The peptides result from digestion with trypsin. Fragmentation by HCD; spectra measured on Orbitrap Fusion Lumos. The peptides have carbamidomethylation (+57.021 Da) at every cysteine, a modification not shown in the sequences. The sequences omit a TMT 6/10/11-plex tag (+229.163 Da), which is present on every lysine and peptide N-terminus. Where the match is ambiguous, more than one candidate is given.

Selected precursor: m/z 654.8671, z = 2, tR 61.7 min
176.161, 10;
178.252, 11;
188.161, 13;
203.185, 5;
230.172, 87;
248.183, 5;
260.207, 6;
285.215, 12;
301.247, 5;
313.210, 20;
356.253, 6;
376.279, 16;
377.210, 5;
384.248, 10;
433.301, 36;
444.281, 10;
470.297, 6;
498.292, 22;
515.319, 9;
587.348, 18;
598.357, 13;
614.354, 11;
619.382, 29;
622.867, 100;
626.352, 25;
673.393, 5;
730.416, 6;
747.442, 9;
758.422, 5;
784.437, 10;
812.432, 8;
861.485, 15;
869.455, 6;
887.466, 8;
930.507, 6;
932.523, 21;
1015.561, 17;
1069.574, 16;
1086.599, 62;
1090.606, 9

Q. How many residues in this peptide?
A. Number of residues: 7.

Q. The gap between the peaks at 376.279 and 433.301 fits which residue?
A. The observed gap, 57.022, agrees with the residue mass of glycine (G), 57.021.

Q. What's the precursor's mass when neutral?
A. Taking the proton mass 1.00728 off the m/z and then multiplying by 2 gives 1307.720 Da.

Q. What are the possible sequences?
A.
1. M(ox)ANQWGK (0.99)

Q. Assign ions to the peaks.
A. {"y1+": 376.28, "y2+": 433.30, "y3+": 619.38, "y4+": 747.44, "y5+": 861.49, "y6+": 932.52, "b1+": 377.21, "y4-NH3+": 730.42, "b2-CH4SO+": 384.25, "b3-CH4SO+": 498.29, "b4-CH4SO+": 626.35, "b5-CH4SO+": 812.43, "b6-CH4SO+": 869.46, "parent-CH4SO++": 622.87, "tag ion": 230.17}

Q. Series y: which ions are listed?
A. y1, y2, y3, y4, y5 and y6.